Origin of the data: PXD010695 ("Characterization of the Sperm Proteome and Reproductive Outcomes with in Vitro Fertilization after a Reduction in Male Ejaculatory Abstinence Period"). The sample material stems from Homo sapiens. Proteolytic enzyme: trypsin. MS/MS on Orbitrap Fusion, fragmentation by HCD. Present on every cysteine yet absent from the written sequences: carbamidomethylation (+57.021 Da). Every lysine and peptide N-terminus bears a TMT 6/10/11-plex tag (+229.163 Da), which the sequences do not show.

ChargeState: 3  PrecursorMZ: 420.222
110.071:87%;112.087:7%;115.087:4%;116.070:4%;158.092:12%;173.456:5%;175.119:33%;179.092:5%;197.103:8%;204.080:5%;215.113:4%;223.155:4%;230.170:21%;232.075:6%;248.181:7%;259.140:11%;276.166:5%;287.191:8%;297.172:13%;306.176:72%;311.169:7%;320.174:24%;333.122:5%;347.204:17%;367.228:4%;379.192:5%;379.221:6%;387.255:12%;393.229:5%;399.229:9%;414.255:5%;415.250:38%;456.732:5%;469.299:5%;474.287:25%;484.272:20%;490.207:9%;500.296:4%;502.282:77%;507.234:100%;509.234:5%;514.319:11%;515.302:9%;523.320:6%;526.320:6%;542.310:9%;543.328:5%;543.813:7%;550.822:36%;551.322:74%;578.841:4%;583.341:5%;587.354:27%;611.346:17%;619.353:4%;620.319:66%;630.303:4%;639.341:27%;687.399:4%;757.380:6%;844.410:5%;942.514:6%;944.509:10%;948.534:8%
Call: GQSHICATR
Probability: 0.99
Source protein: Ubiquilin-like protein (UBQLNL, Q8IYU4)
Residues: 367-375
Measured neutral mass: 1257.644 Da
Stretches of unproven order: none
Peaks accounted for: 110.071 [immonium H]; 112.087 [immonium R-NH3]; 158.092 [y1-NH3+]; 175.119 [y1+]; 204.080 [internal CA-CO]; 230.170 [intact tag]; 232.075 [internal CA]; 259.140 [y2-NH3+]; 276.166 [y2+]; 287.191 [b1+]; 311.169 [b4-H2O++]; 320.174 [b4++]; 333.122 [internal CAT]; 347.204 [y3+]; 379.192 [y6++]; 387.255 [a2+]; 415.250 [b2+]; 456.732 [b6++]; 474.287 [a3+]; 484.272 [b3-H2O+]; 490.207 [y4-NH3+]; 502.282 [b3+]; 507.234 [y4+]; 611.346 [a4+]; 620.319 [y5+]; 639.341 [b4+]; 757.380 [y6+]; 844.410 [y7+]